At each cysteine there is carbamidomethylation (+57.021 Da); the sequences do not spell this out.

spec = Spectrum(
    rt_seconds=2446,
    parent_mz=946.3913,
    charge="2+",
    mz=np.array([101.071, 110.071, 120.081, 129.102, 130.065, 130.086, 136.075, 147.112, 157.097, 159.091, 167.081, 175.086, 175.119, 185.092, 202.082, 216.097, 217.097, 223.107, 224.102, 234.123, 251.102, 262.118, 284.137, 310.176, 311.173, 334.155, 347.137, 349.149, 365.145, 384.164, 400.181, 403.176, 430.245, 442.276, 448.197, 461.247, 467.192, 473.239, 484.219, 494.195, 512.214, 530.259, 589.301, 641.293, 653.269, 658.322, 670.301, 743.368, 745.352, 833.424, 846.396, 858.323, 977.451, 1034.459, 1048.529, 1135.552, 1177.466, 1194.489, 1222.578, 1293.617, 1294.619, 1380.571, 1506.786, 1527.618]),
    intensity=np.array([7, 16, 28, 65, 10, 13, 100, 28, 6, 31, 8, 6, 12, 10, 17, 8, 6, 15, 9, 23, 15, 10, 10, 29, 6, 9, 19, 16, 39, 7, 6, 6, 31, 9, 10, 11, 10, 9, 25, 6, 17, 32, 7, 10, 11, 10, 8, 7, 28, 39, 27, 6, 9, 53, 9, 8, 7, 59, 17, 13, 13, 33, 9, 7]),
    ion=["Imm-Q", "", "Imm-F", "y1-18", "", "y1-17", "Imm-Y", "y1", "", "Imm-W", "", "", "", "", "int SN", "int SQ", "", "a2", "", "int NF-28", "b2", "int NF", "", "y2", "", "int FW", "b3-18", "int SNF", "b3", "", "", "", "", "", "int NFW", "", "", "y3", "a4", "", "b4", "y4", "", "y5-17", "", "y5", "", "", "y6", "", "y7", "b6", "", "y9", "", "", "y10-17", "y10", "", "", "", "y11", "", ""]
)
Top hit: YSNFWCGMTSQGYYK (prob. 99%)
Formula: C86H114N20O25S2; Error: -1.3 ppm; Stretches of unproven order: Y1-S2, G7-M8

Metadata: The sample comes from Homo sapiens. Conditions of this sample: run type: fraction series; strain: HCCLM3; material: cells; health: hepatocellular carcinoma; method: Q Exactive, data-dependent LC-MS/MS. Fragmentation | HCD.